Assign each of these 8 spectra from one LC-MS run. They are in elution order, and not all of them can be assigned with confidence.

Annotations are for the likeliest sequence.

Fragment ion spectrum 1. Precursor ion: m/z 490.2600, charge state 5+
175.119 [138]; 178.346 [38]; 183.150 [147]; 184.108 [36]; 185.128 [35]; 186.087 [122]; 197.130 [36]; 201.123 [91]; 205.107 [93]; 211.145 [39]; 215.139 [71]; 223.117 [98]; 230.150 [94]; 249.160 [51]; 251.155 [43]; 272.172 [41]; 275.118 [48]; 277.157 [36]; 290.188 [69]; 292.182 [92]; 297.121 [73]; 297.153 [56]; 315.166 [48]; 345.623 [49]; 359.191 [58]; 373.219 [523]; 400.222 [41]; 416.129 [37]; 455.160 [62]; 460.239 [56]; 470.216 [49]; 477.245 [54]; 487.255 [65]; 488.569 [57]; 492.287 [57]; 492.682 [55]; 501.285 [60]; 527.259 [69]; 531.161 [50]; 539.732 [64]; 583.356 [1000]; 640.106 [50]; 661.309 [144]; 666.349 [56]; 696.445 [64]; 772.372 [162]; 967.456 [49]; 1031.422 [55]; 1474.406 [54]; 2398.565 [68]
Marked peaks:
- y5, 583.36
- y3, 373.22
- internal IP-28, 183.15
- y1, 175.12
- internal GQ, 186.09
- b2, 230.15
- y5^2, 292.18
- y6, 696.45
- b3, 359.19
- y12-17^2, 666.35
- b9-17^2, 477.25
- internal ADK, 315.17
- internal IP, 211.15
Call: TKEIGQQGQENADKSHIPLPTR, 0.90
Mods: none

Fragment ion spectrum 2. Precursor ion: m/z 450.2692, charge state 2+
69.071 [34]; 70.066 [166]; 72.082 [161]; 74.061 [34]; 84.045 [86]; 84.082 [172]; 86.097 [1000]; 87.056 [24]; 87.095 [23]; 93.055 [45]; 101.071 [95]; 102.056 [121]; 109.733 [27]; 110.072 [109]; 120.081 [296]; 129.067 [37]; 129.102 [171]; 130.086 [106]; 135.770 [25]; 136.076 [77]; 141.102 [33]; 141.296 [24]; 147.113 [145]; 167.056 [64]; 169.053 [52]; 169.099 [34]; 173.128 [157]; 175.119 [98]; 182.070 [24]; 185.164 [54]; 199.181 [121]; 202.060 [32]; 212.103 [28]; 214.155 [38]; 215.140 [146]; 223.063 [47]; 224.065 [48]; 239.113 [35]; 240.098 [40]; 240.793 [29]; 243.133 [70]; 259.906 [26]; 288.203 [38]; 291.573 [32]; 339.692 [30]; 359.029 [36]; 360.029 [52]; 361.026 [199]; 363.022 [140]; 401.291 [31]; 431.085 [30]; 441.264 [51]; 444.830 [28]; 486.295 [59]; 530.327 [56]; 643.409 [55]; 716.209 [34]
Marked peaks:
- Imm-L/I, 86.10
- Imm-E, 102.06
- y1, 175.12
- a1, 101.07
- Imm-E-18, 84.05
- y4, 530.33
- y5, 643.41
- precursor-18^2, 441.26
- b2-17, 240.10
- y2, 288.20
- b2-18, 239.11
- y3, 401.29
Call: QQLELIR, 0.80

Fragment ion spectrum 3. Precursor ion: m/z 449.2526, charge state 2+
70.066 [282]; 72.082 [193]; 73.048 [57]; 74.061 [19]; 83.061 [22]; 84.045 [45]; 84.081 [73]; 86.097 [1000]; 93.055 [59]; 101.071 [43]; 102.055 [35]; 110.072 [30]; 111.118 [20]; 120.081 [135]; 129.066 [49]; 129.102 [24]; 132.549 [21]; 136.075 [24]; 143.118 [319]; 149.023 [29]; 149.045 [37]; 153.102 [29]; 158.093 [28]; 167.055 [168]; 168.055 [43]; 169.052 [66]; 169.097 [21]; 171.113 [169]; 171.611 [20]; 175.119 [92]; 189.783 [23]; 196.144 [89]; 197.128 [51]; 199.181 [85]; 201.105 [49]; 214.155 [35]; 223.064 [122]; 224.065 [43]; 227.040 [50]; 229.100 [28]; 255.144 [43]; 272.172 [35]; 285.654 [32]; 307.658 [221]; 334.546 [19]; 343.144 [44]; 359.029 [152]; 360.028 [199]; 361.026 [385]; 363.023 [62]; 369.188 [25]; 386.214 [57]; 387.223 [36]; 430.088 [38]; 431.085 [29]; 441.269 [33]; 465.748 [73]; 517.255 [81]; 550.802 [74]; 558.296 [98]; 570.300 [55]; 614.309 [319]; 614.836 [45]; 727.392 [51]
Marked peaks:
- Imm-L/I, 86.10
- y5, 614.31
- a2, 143.12
- Imm-P, 70.07
- y5^2, 307.66
- b2, 171.11
- y1, 175.12
- y4, 517.26
- y3, 386.21
- y6, 727.39
- internal PM-28, 201.11
- internal PMN, 343.14
- y2-17, 255.14
- y2, 272.17
- b2-18, 153.10
- y1-17, 158.09
- internal PM, 229.10
- y3-17, 369.19
Call: GILPMNPR, 0.99
Mods: none

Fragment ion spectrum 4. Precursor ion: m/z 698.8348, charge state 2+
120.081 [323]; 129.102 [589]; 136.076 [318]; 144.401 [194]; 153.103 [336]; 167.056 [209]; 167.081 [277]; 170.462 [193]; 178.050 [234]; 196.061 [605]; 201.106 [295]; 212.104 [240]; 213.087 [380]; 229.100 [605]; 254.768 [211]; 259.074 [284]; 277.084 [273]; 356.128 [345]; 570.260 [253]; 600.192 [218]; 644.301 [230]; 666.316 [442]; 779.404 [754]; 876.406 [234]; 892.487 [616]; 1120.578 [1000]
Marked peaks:
- y9, 1120.58
- y6, 779.40
- y7, 892.49
- internal PM, 229.10
- y5, 666.32
- b2-64, 213.09
- b3-18, 356.13
- Imm-Y, 136.08
- internal PM-28, 201.11
- b2-18, 259.07
- b2, 277.08
Call: EM(+15.99)PMIIQEAYR, 0.90
Mods: oxidation on M2

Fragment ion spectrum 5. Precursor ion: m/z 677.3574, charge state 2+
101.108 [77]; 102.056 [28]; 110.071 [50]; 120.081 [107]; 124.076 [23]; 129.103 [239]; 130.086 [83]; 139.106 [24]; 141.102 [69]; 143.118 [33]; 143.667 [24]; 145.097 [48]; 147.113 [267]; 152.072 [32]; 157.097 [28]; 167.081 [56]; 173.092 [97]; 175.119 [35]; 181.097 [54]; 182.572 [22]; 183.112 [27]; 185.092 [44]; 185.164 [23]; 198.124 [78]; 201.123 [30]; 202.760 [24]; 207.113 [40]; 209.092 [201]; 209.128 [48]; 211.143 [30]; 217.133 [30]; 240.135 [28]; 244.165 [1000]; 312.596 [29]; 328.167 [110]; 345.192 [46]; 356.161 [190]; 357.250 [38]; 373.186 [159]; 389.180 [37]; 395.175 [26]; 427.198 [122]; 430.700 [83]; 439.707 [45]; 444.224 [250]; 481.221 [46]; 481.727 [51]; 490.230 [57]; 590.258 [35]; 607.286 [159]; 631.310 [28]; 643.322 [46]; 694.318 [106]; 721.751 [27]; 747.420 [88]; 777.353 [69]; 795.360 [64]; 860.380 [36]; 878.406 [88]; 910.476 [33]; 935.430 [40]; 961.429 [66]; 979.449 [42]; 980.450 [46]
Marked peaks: no ion series assigned
Call: not identified

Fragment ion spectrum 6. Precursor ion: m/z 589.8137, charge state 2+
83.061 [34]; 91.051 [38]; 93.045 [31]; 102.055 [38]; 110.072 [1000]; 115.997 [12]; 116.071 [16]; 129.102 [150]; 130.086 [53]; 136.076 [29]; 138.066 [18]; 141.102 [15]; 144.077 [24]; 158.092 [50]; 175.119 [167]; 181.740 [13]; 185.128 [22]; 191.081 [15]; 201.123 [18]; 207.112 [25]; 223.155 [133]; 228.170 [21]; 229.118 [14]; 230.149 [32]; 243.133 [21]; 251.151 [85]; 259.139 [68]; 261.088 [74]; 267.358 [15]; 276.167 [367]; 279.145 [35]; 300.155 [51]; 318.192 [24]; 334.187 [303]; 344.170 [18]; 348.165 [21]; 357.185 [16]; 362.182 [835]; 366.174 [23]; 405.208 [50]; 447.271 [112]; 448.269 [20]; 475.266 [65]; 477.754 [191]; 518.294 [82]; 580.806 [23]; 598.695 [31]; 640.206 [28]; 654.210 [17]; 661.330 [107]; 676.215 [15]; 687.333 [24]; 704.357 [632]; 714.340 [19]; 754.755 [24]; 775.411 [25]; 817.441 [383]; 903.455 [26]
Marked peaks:
- Imm-H, 110.07
- b3, 362.18
- y6, 704.36
- y7, 817.44
- y2, 276.17
- a3, 334.19
- y8^2, 477.75
- y1, 175.12
- internal LH-28, 223.16
- a4, 447.27
- b6, 661.33
- internal LH, 251.15
- y4, 518.29
- y2-17, 259.14
- b4, 475.27
- internal IDA, 300.16
- y1-17, 158.09
- y3, 405.21
- Imm-E, 102.06
- b8, 903.46
- b2-18, 207.11
- y6-17, 687.33
- precursor-18^2, 580.81
- internal HID, 366.17
- internal AL, 185.13
- internal LE, 243.13
- b3-18, 344.17
- internal ID-28, 201.12
- internal ID, 229.12
Call: (-17.03)-QLHIDALETR, 0.99
Mods: cyclisation to pyroglutamate on the N-terminus

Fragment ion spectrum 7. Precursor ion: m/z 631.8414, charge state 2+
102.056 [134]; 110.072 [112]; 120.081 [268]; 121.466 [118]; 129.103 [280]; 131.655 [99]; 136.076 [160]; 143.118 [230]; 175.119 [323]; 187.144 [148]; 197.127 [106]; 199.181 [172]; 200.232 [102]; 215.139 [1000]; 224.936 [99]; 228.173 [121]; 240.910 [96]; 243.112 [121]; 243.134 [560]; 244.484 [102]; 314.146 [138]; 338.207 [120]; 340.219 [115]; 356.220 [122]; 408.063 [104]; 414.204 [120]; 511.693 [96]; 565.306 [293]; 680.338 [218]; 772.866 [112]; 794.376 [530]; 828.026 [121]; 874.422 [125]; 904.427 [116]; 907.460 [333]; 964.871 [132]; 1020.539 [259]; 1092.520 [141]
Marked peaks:
- a2, 215.14
- b2, 243.13
- y6, 794.38
- y7, 907.46
- y1, 175.12
- y4, 565.31
- y8, 1020.54
- y5, 680.34
- Imm-Y, 136.08
- a1, 102.06
- b3, 356.22
- b3-18, 338.21
Call: ELLLNDNYLR, 0.99
Mods: none

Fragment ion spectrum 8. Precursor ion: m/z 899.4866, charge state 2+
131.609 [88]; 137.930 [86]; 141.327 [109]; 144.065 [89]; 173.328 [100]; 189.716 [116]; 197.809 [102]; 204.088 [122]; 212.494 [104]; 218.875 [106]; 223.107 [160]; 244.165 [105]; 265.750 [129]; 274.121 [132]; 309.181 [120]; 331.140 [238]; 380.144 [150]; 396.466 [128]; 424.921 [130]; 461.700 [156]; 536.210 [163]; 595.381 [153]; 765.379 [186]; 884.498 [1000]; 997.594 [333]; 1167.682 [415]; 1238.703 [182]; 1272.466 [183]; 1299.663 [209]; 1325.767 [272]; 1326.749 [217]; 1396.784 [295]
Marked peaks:
- y8, 884.50
- y11, 1167.68
- y9, 997.59
- y14, 1396.78
- y13, 1325.77
- b3, 331.14
- y12, 1238.70
- b2, 274.12
Call: SWGAASAGLLPNGQVLTR, 0.90
Mods: none

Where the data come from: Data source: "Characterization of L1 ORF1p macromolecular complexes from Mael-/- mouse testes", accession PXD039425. Source species: Mus musculus. Conditions of this sample: strain: C57BL/6; material: testis extract; genotype: Mael knockout; time: 3 months of age; treatment: anti-ORF1p immunoprecipitation; extract: 300 mM KCl wash; rnase treatment: none. Digestion of the proteins employed trypsin. Recorded with HCD fragmentation (instrument: Q Exactive).